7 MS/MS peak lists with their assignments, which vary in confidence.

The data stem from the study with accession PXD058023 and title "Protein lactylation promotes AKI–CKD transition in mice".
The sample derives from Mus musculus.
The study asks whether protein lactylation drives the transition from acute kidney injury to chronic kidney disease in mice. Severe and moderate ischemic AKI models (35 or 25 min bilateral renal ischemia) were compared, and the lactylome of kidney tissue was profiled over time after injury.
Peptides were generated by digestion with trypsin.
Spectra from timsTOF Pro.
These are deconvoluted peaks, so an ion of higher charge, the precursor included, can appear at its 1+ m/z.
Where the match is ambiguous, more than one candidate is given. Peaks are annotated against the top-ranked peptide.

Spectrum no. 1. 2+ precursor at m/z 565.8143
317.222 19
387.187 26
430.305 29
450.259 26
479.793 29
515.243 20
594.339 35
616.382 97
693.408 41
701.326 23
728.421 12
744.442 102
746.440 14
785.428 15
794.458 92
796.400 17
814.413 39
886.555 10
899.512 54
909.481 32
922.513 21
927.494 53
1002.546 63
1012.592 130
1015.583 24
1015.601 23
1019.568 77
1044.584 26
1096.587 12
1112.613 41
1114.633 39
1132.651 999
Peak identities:
317.222	y3+
430.305	y4+
616.382	y5+
515.243	b5+
701.326	b6+
814.413	b7+
785.428	y7-NH3+
796.400	b7-H2O+
Proposed sequence: K[hydroxyisobutyryl]GGADWLGLK (0.35)

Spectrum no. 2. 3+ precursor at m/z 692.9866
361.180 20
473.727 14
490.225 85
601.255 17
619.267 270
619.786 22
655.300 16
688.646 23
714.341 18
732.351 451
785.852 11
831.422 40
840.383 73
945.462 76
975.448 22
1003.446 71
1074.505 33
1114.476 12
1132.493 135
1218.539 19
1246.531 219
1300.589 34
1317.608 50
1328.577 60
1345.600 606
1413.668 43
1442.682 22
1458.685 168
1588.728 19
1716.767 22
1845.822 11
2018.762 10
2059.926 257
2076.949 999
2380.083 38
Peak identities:
361.180	y3+
490.225	y4+
619.267	y5+
732.351	y6+
831.422	y7+
945.462	y8+
1074.505	y9+
655.300	b5+
840.383	b7+
1003.446	b8+
1132.493	b9+
1246.531	b10+
1345.600	b11+
1458.685	b12+
1716.767	b14+
1845.822	b15+
601.255	y5-H2O+
714.341	y6-H2O+
1114.476	b9-H2O+
1328.577	b11-NH3+
785.852	b13-NH3++
975.448	a8+
1218.539	a10+
1317.608	a11+
2076.949	precursor+
Proposed sequence: SSEHK[hydroxyisobutyryl]NAYENVLEEEGR (0.90)
Modifications: hydroxyisobutyrylation on K5; Calculated mass: 2075.9396 Da; Intensity explained: 88%

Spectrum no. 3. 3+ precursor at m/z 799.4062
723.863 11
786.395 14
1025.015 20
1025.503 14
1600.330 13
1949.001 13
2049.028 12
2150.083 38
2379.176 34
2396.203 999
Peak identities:
2049.028	y16+
1025.015	y16++
2150.083	y17+
2396.203	precursor+
Proposed sequence: VFTTYK[hydroxyisobutyryl]LMHTHQTVDFVSR (0.30)

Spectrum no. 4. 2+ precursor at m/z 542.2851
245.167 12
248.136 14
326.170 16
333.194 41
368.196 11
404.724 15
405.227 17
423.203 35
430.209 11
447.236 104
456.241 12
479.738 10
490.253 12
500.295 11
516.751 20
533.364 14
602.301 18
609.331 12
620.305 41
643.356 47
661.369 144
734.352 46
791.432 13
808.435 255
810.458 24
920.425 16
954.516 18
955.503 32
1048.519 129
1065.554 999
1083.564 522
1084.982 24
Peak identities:
333.194	y2+
447.236	y3+
661.369	y4+
808.435	y5+
404.724	y5++
955.503	y6+
423.203	b3+
430.209	y3-NH3+
643.356	y4-H2O+
620.305	b4-NH3+
734.352	b5-NH3+
920.425	b6-NH3+
248.136	a2+
1083.564	precursor+
Proposed sequence: QFFK[hydroxyisobutyryl]NWK (0.90)
Modifications: hydroxyisobutyrylation on K4; Calculated mass: 1082.5549 Da; Intensity explained: 49%

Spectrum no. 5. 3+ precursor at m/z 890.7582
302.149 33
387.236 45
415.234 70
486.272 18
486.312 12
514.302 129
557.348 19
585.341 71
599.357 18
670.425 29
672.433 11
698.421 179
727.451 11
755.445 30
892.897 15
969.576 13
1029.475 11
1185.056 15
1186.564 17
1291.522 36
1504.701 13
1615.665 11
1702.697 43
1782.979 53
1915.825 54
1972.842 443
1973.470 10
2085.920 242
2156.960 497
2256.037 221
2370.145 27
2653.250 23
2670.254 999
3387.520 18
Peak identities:
1291.522	y10+
1915.825	y14+
1972.842	y15+
2085.920	y16+
2156.960	y17+
2256.037	y18+
1185.056	y19++
302.149	b3+
415.234	b4+
514.302	b5+
585.341	b6+
698.421	b7+
755.445	b8+
969.576	b9+
387.236	a4+
557.348	a6+
670.425	a7+
727.451	a8+
2670.254	precursor+
Proposed sequence: GPFLVALGK[hydroxyisobutyryl]SWHPEEFNC[Carbamidomethyl]AHC[Carbamidomethyl]K (0.40)

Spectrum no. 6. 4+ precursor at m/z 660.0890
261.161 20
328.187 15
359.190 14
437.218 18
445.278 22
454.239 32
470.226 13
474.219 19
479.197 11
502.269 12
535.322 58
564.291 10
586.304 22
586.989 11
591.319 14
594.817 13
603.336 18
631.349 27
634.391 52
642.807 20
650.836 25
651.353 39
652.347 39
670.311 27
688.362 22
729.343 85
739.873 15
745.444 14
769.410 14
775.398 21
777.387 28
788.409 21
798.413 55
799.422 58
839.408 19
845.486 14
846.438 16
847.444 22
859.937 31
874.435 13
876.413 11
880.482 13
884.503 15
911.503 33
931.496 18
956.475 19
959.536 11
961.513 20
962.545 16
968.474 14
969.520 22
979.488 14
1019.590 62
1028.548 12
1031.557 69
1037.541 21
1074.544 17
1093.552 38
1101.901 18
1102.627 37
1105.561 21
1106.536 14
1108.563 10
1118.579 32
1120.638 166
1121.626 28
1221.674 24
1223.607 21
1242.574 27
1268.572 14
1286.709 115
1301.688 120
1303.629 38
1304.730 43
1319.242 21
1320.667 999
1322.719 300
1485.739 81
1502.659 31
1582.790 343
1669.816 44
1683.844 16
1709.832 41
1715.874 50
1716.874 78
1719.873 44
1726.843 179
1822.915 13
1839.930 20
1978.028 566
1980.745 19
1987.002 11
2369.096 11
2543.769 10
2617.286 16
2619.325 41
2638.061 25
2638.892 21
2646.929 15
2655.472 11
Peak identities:
1485.739	y14+
1582.790	y15+
1669.816	y16+
1726.843	y17+
1839.930	y18+
1987.002	y19+
437.218	b4+
651.353	b5+
798.413	b6+
911.503	b7+
1709.832	y17-NH3+
1822.915	y18-NH3+
1037.541	b9-H2O+
Proposed sequence: HEVAK[hydroxyisobutyryl]FIGSPPGYIGHEEGGQLTK (0.40)

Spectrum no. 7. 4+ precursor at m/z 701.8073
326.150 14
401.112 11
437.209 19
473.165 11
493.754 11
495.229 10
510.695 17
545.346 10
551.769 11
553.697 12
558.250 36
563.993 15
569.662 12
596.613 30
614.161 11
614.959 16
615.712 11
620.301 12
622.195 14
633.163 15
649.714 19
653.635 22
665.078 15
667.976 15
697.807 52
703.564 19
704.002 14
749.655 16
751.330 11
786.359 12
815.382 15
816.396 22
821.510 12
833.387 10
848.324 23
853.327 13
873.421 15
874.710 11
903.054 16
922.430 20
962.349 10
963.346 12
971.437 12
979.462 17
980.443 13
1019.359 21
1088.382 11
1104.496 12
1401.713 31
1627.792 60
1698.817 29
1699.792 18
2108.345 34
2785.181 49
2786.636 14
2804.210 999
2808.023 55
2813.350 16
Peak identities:
873.421	y6+
437.209	y6++
1627.792	y13+
1698.817	y14+
614.959	y16+++
979.462	y17++
749.655	y19+++
903.054	y24+++
558.250	b6+
962.349	b9+
1019.359	b10+
971.437	y7-NH3+
1088.382	b11-H2O+
2804.210	precursor+
963.346	b9+ M+1
Proposed sequence: PSGTSQC[Carbamidomethyl]EDGSAGGFQHLDMHSEK[hydroxyisobutyryl]R (0.35)